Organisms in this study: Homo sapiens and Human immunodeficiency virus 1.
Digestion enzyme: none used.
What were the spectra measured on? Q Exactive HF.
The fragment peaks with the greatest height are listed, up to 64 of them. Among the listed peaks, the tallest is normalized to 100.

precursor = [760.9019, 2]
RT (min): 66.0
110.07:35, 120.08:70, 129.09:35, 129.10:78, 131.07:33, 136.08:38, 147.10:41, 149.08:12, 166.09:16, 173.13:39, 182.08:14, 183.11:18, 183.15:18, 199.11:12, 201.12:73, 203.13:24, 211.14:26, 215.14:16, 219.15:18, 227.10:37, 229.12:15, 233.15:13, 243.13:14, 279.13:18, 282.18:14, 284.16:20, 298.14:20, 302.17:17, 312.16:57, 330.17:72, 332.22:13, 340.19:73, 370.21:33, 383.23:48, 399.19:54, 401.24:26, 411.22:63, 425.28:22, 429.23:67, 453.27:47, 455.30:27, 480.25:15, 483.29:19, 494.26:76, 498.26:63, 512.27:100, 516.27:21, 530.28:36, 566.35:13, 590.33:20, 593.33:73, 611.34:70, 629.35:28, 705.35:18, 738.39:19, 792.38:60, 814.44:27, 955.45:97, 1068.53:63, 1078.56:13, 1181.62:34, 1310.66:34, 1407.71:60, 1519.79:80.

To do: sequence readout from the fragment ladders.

The neutral mass is 1519.789 Da for the 2+ precursor at m/z 760.9019.

y series, read from the C-terminus, beginning at water plus a proton (19.018):
y ion 590.33: +571.31 = residues left unassigned
y ion 705.35: +115.02 = D
y ion 792.38: +87.03 = S
y ion 955.45: +163.07 = Y
y ion 1068.53: +113.08 = L/I
y ion 1181.62: +113.09 = L/I
y ion 1310.66: +129.04 = E
y ion 1407.71: +97.05 = P
Intact peptide (MH+) less the final y ion: 113.09 = L/I

Beginning at a proton (1.007), read the b ions from the N-terminus:
b2 211.14: +210.13 = possibly L/I + P
b3 340.19: +129.05 = E
b4 453.27: +113.08 = L/I
b5 566.35: +113.08 = L/I

Partial sequence: LPELLYSD(571.31 Da). L = Leu or Ile.

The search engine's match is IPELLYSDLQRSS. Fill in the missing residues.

LQRSS accounts for the 571.31 gap (calc. 571.308).
Total: 1519.788 Da calculated, 1519.789 Da from the precursor.

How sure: 99%
Ions assigned: imm Y = 136.08; a2 = 183.15; b2 = 211.14; b3 = 340.19; a4 = 425.28; b4 = 453.27; b5 = 566.35; y5 = 590.33; y6 = 705.35; y7 = 792.38; y8 = 955.45; y9 = 1068.53; y10 = 1181.62; y11 = 1310.66; y12 = 1407.71